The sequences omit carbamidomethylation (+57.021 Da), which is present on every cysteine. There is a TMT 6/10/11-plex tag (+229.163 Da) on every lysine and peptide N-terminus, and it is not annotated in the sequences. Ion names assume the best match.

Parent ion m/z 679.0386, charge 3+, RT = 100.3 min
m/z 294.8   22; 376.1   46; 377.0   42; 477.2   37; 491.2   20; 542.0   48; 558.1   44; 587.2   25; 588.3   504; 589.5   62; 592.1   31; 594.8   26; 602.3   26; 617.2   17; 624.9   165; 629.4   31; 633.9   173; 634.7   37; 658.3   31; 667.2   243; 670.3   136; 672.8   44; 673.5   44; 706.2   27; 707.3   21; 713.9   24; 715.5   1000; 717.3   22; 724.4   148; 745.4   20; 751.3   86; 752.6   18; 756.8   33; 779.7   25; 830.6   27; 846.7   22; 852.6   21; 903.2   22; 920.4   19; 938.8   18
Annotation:
491.2 → y2 +DK
588.3 → y3 +P
294.8 → y3²⁺
751.3 → y4 +Y
477.2 → y6²⁺ +TT
542.0 → b8²⁺
633.9 → b10-H2O²⁺
715.5 → b11-H2O²⁺
Assignment: LLDPEDVATTYPDK
Confidence: 99%
Modifications: only the fixed ones
Elemental formula: C86[13C]8H149N17[15N]2O30
Precursor mass error: +0.6 ppm
Intensity explained: 56%
Bonds covered: 4 of 13
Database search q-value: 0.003
From protein: Dystrophin (Dmd, P11531)
Residues: 212-225
Species: Mus musculus
Precursor neutral mass: 2034.094 Da
Residues the ladder does not order: L1-A8, D13-K14

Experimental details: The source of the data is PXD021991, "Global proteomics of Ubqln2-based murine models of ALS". The study's record names Homo sapiens and Mus musculus. The sample: material: hippocampus; tmt channels: Ubqln2 knockout and wild type littermates mixed; method: TMT10-plex SPS-MS3, Orbitrap Fusion; fraction: 2. The protease here was trypsin. Dissociation method: CID. Fragment tolerance: 0.5 m/z.